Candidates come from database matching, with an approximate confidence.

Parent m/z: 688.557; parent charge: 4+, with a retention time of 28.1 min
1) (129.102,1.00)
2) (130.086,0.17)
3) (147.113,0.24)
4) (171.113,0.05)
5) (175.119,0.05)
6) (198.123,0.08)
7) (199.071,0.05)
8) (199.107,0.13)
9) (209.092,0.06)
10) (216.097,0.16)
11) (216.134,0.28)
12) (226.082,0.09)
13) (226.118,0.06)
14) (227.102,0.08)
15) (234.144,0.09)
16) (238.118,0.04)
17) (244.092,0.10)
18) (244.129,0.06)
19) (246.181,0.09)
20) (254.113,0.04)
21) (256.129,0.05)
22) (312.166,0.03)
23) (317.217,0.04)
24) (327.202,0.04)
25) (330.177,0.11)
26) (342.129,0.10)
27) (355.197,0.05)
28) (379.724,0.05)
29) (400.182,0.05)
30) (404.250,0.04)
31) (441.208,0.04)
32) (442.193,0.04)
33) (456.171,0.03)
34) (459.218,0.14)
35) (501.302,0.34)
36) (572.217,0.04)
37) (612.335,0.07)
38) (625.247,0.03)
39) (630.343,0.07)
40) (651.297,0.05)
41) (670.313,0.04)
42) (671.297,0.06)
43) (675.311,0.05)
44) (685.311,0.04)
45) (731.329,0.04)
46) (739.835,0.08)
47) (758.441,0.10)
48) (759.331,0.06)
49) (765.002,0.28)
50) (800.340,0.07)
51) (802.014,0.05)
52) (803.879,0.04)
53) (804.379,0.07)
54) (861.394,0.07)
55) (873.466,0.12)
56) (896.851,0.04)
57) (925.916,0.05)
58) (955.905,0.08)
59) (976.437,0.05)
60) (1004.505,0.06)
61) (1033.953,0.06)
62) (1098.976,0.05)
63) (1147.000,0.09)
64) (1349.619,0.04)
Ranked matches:
* SKNEPEDTEDKEGC(+57.02)QMDKEPSAVK (confidence 0.99)
Modified residues: carbamidomethylation on C14
Calculated monoisotopic mass: 2750.2011 Da
Bonds covered: 19 of 23
Source protein: MYND-type zinc finger-containing chromatin reader ZMYND8 (ZMYND8, Q9ULU4)
Taxon: Homo sapiens
Neutral mass: 2750.199 Da
Residues whose order the peaks leave open: S1-K2, P5-E6, G13-Q15
Marked peaks:
ion	m/z
y1-H2O	129.102
y1-NH3	130.086
y1	147.113
internal-AV	171.113
b2-H2O	198.123
b2-NH3	199.107
internal-EP-H2O	209.092
internal-NE-CO	216.097
b2	216.134
internal-NE-H2O	226.082
internal-EP	227.102
internal-PSA-H2O	238.118
internal-NE	244.092
internal-DK	244.129
y2	246.181
internal-PSA	256.129
b3-H2O	312.166
y3	317.217
b3	330.177
internal-PED	342.129
internal-KEP	355.197
y7++	379.724
y4	404.250
b4-H2O	441.208
b4-NH3	442.193
b4	459.218
y5	501.302
internal-PEDTE	572.217
y6-H2O	612.335
y6	630.343
y17+++	651.297
y12++	675.311
b6	685.311
y13++	739.835
y7	758.441
y20+++	765.002
b7	800.340
y14++	803.879
y14++ isotope	804.379
y15++	861.394
y8	873.466
y16++	925.916
y17++	976.437
y9	1004.505
y18++	1033.953
y20++	1147.000
y12	1349.619

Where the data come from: The sample derives from Homo sapiens. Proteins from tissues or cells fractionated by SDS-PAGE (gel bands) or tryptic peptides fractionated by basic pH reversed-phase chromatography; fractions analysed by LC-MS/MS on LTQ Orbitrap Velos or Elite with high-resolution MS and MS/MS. The sample: clinical group: histologically normal; time: fetal; material: liver; extract: basic reversed-phase peptide fractionation; method: basic reversed-phase fractionation, LTQ Orbitrap Elite; fraction: 20. Protease: trypsin. The spectra were recorded with HCD fragmentation.